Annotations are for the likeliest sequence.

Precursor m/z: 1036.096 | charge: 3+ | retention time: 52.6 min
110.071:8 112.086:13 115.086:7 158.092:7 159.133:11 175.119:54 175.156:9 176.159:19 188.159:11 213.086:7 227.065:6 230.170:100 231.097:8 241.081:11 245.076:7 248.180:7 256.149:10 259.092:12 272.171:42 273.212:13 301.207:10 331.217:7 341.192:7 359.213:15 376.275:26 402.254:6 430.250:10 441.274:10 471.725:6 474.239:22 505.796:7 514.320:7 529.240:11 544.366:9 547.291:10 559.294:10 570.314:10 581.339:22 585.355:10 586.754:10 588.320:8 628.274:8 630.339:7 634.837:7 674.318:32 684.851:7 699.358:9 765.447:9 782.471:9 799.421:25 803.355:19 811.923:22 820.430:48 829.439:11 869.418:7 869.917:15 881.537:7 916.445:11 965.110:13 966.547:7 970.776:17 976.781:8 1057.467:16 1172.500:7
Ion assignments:
230.170 whole tag
175.119 y1
474.239 b2
1057.467 b7-H3PO4
359.213 b1
869.917 y12-H3PO4++
112.086 immonium R-NH3
529.240 b7-H3PO4++
441.274 y5++
570.314 y7++
586.754 b8-H3PO4++
765.447 y4-NH3
699.358 y9++
782.471 y4
881.537 y5
634.837 y8++
158.092 y1-NH3
630.339 b3
1172.500 b8-H3PO4
331.217 a1
505.796 y6++
471.725 b6-H3PO4++
Rank 1: [TMT6plex]-EDRENS[Phospho]DDT[Phospho]EEEEEEVSYK[TMT6plex]R 99%
Formula: C114[13C]8H192N30[15N]2O58P2 | Bonds covered: 10 of 19 | From protein: Zinc finger protein 652 (ZNF652, Q9Y2D9) | Taxon: Homo sapiens | Residues whose order the peaks leave open: E4-E11, S17-K19

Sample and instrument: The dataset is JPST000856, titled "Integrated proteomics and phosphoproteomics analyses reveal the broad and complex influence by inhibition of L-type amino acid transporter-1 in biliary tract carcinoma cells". Sampled organism(s): Homo sapiens. Conditions of this sample: strain: KKU-100; material: biliary tract cancer cells; extract: IMAC phosphopeptide enrichment. Cleaved with trypsin. Acquisition was done on Q Exactive.